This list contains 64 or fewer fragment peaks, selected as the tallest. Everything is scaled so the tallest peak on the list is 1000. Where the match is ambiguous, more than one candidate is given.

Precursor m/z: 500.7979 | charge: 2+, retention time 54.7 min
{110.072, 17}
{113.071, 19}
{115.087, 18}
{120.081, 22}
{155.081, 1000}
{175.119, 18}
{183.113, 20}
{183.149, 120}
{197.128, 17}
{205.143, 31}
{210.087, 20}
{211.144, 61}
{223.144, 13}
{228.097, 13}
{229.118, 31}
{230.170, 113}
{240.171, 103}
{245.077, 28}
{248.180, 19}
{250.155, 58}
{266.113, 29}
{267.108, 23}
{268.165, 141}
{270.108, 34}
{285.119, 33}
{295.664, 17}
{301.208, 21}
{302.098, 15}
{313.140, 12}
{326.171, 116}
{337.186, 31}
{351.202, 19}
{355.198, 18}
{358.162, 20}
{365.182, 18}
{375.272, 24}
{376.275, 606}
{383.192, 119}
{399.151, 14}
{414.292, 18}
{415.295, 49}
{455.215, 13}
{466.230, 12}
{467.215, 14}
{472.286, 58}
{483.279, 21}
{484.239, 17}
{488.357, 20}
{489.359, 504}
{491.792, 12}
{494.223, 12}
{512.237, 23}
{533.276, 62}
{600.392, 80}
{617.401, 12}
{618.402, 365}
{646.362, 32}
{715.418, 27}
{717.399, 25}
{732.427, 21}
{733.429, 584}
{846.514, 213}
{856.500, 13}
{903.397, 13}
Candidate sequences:
#1 (+42.01)-DSIPGLK(+229.16), 98%
Modifications: acetylation on the N-terminus and a TMT 6/10/11-plex tag on K7
Molecular formula: C42[13C]4H78N9[15N]O14
Intensity explained: 29%
Protein match: ABC transporter permease (DQK91_23500, A0A6P1ZAT9)
Position in protein: 2-8
Taxon: Oceanidesulfovibrio marinus
Measured neutral mass: 999.581 Da
Fragment matches: tag ion (230.170); b2 (245.077); internal IPG (268.165); internal SIPG (355.198); b3 (358.162); y1 (376.275); b4 (455.215); a5 (484.239); y2 (489.359); precursor-H2O++ (491.792); b5-H2O (494.223); b5 (512.237)

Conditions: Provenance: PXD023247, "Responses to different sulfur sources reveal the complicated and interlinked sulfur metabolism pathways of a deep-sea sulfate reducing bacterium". Species: Oceanidesulfovibrio marinus. The digesting enzyme was trypsin. The instrument was Q Exactive Plus, and the fragmentation method was HCD.